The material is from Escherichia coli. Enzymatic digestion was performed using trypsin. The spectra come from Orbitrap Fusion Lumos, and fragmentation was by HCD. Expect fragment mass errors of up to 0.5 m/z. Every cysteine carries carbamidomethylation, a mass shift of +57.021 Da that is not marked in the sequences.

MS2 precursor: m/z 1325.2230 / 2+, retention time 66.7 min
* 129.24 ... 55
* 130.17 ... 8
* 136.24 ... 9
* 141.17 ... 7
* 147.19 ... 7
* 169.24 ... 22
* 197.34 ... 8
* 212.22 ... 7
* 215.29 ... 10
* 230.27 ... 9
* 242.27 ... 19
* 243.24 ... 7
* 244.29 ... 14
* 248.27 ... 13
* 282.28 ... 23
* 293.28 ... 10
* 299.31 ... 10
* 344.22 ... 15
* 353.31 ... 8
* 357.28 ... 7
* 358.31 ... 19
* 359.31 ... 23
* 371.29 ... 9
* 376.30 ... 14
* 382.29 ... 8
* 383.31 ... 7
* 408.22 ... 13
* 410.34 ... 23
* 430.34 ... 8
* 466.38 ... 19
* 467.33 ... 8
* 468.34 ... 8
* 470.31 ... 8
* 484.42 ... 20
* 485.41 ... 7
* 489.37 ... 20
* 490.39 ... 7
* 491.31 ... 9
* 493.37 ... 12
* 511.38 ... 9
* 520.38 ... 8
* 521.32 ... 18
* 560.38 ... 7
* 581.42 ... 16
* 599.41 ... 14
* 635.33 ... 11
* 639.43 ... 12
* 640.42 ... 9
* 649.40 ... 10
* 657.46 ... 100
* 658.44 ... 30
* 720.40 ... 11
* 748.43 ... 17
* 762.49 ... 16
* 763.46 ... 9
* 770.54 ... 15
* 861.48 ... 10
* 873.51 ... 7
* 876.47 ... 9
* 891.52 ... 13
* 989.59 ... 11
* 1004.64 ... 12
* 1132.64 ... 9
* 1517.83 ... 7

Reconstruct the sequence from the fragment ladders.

Precursor: m/z 1325.2230; charge: 2+; neutral mass: 2648.431 Da.

We read the y series from the C-terminus, starting from water plus a proton (19.018):
y1 147.19: +128.17 = K/Q
y2 248.27: +101.08 = T
y3 376.30: +128.03 = K/Q
y4 489.37: +113.07 = L/I
y5 560.38: +71.01 = A
y6 657.46: +97.08 = P
y7 770.54: +113.08 = L/I
y ion 1517.83: +747.29 = a gap, not read here
From the last y ion to the whole peptide (MH+): 1131.61 = a gap, not read here

The b series goes from the N-terminus, and its starting value is a proton (1.007):
b2 243.24: +242.23 = a gap (could be E + L/I, or K/Q + N, in either order)
b3 371.29: +128.05 = K/Q
b4 484.42: +113.13 = L/I
b5 599.41: +114.99 = D
b6 762.49: +163.08 = Y
b7 891.52: +129.03 = E
b8 1004.64: +113.12 = L/I
b9 1132.64: +128.00 = K/Q

Reading, N- to C-terminus: [242.23](K/Q)LDYEL(K/Q)[747.29]LPAL(K/Q)T(K/Q) (unresolved stretches are given as masses). I and L are not distinguished.

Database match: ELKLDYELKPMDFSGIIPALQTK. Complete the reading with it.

242.23 = EL (calculated 242.127)
747.29 = PMDFSGI (calculated 747.326)
The whole peptide comes to 2648.414 Da, against 2648.431 measured.

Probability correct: 90%
Peak identities:
129.24	y1-H2O
136.24	imm Y
147.19	y1
215.29	a2
230.27	y2-H2O
243.24	b2
248.27	y2
353.31	b3-H2O
358.31	y3-H2O
359.31	y3-NH3
371.29	b3
376.30	y3
466.38	b4-H2O
484.42	b4
485.41	b4 M+1
489.37	y4
490.39	y4 M+1
560.38	y5
581.42	b5-H2O
599.41	b5
639.43	y6-H2O
657.46	y6
658.44	y6 M+1
762.49	b6
763.46	b6 M+1
770.54	y7
873.51	b7-H2O
891.52	b7
1004.64	b8
1132.64	b9
1517.83	y14